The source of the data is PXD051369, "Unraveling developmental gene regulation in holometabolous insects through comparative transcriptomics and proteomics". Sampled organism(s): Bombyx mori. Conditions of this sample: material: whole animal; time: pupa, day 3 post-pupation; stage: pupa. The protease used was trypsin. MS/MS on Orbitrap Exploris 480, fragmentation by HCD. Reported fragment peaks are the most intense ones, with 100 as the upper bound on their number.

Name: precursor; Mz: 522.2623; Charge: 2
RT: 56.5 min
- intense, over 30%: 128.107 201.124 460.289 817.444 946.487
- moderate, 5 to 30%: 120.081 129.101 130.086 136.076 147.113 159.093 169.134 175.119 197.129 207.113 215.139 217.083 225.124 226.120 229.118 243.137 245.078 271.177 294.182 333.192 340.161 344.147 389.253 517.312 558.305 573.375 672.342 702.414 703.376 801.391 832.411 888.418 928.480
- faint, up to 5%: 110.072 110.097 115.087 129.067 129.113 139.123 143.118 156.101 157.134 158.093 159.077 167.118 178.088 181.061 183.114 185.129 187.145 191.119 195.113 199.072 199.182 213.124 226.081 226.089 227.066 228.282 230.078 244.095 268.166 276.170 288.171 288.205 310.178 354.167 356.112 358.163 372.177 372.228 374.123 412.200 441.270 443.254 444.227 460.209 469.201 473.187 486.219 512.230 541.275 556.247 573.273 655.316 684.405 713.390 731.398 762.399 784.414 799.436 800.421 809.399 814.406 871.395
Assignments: y1 +K 147.113, y2 +W 333.192, y4 +PQ 558.305, y5 +N 672.342, y6 +E 801.391, y7 +S 888.418, b1 +[+42.0106]-L 156.101, b2 +S 243.137, b3 +E 372.177, b4 +N 486.219, y1-H2O 129.101, y1-NH3 130.086, y3-NH3 444.227, y4-NH3 541.275, y5-NH3 655.316, y7-NH3 871.395, b2-H2O 225.124, b3-H2O 354.167, a1 128.107, a2 215.139, internal NPQ 340.161, internal PQW 412.200, internal ENPQ 469.201, imm W 159.093
Best candidate: [+42.0106]-LSENPQWK (0.90)
Error: +1.6 ppm | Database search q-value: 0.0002 | Protein: Glucose-methanol-choline oxidoreductase N-terminal domain-containing protein (A0A8R2M2G7) | Location: 79-86 | Protein's organism: Bombyx mori | Measured neutral mass: 1042.510 Da | Order not shown by the fragments: P5-Q6